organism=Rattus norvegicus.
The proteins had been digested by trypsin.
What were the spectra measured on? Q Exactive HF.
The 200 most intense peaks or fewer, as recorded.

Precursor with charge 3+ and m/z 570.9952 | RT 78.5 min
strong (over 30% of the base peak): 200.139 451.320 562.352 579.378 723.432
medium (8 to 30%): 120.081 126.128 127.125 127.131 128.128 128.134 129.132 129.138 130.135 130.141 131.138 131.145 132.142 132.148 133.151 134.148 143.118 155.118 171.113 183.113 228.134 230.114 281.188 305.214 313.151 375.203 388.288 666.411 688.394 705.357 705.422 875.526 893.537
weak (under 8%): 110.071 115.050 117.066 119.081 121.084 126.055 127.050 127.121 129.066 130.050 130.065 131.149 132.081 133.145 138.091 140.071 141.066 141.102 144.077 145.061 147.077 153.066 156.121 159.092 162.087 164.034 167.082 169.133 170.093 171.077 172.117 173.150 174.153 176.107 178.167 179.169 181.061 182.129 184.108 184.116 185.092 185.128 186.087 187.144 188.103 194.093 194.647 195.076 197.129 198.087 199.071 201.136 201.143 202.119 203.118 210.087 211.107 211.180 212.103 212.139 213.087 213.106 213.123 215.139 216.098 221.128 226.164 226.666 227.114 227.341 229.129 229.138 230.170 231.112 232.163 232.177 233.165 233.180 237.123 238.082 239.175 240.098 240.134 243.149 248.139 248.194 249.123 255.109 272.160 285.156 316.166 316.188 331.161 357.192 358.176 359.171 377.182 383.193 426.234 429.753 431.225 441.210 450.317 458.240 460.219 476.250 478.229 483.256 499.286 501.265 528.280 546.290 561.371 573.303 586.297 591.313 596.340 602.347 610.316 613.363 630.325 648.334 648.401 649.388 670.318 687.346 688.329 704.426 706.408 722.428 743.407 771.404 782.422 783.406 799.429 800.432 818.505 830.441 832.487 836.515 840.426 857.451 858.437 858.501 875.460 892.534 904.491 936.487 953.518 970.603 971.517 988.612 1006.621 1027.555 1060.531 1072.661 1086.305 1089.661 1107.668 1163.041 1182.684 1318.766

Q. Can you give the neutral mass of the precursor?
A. From (m/z − 1.00728) × 3 we get 1709.964 Da.

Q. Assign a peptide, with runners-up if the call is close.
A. {"NLFTQTLGLGSQK[+304.2071]": "very strong"}

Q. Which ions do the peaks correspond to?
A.
451.320  y1
226.164  y1 2+
579.378  y2
666.411  y3
723.432  y4
836.515  y5
893.537  y6
1006.621  y7
1107.668  y8
228.134  b2
375.203  b3
476.250  b4
705.357  b6
875.460  b8
561.371  y2-H2O
562.352  y2-NH3
648.401  y3-H2O
649.388  y3-NH3
705.422  y4-H2O
706.408  y4-NH3
818.505  y5-H2O
875.526  y6-H2O
988.612  y7-H2O
1089.661  y8-H2O
1318.766  y10-H2O
211.107  b2-NH3
357.192  b3-H2O
358.176  b3-NH3
458.240  b4-H2O
586.297  b5-H2O
687.346  b6-H2O
688.329  b6-NH3
800.432  b7-H2O
857.451  b8-H2O
858.437  b8-NH3
971.517  b9-NH3
1027.555  b10-H2O
200.139  a2
117.066  int. GS-CO
127.050  int. GS-H2O
143.118  int. LG-CO
145.061  int. GS
171.113  int. LG
187.144  int. TL-CO
188.103  int. SQ-CO
197.129  int. TL-H2O
198.087  int. SQ-H2O
202.119  int. TQ-CO
212.103  int. TQ-H2O
215.139  int. TL
216.098  int. SQ
221.128  int. FT-CO
230.114  int. TQ
231.112  int. FT-H2O
249.123  int. FT
272.160  int. TLG
313.151  int. TQT-H2O
331.161  int. TQT
359.171  int. FTQ-H2O
377.182  int. FTQ
478.229  int. FTQT
120.081  F immonium
305.214  tag ion
126.128  reporter
127.121  reporter
127.125  reporter
127.131  reporter
128.128  reporter
128.134  reporter
129.132  reporter
129.138  reporter
130.135  reporter
130.141  reporter
131.138  reporter
131.145  reporter
131.149  reporter
132.142  reporter
132.148  reporter
133.145  reporter
133.151  reporter
134.148  reporter
121.084  F immonium M+1
172.117  int. LG M+1
201.143  a2 M+1
213.106  int. TQ-H2O M+1
226.666  y1 2+ M+1
229.138  b2 M+1